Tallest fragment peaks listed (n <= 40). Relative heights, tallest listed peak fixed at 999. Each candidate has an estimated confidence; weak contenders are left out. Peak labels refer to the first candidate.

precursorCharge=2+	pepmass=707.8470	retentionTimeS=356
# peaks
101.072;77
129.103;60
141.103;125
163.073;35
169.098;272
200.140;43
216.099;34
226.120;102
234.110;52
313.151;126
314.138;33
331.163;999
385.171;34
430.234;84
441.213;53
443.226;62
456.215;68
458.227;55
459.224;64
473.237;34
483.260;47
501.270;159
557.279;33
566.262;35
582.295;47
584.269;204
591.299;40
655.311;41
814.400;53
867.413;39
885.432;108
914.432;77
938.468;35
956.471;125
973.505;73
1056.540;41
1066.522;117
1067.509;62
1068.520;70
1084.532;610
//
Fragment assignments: 101.072 Imm-Q, 141.103 internal AP-CO, 163.073 y2+, 169.098 internal AP, 200.140 b2+, 216.099 y3-H2O+, 226.120 internal QP, 234.110 y3+, 313.151 y4-H2O+, 314.138 internal PSE, 331.163 y4+, 385.171 internal APSE, 430.234 b4+, 441.213 y5-H2O+, 443.226 b9++, 456.215 internal PSEAA, 459.224 y5+, 483.260 b5-H2O+, 501.270 b5+, 582.295 b12-H2O++, 584.269 y7-NH3+, 591.299 b12++, 814.400 b8+, 885.432 b9+, 914.432 y10+, 938.468 b10-H2O+, 956.471 b10+, 1056.540 a11+, 1066.522 b11-H2O+, 1067.509 b11-NH3+, 1068.520 b11-NH3+ isotope, 1084.532 b11+
Leading candidate: AKETAPSEAAQPAGS
Estimated confidence: 0.99
Theoretical neutral mass: 1413.6736 Da | Intensity explained: 92% | Cleavages seen: 9 of 14 | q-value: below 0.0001 | Protein: DNA ligase (ligA, A0A8S0XZ62) | Species: Acididesulfobacillus acetoxydans | Observed mass: 1413.679 Da

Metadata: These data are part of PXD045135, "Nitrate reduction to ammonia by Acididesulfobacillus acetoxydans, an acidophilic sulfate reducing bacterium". The origin of the sample is Acididesulfobacillus acetoxydans. Conditions of this sample: strain: DSM 29876; material: cells; medium: anoxic basal medium with glycerol and yeast extract; time: mid-exponential phase; treatment: sulfate as electron acceptor (20 mM sulfate). Digest: trypsin. The instrument was Orbitrap Exploris 480, and the fragmentation method was HCD.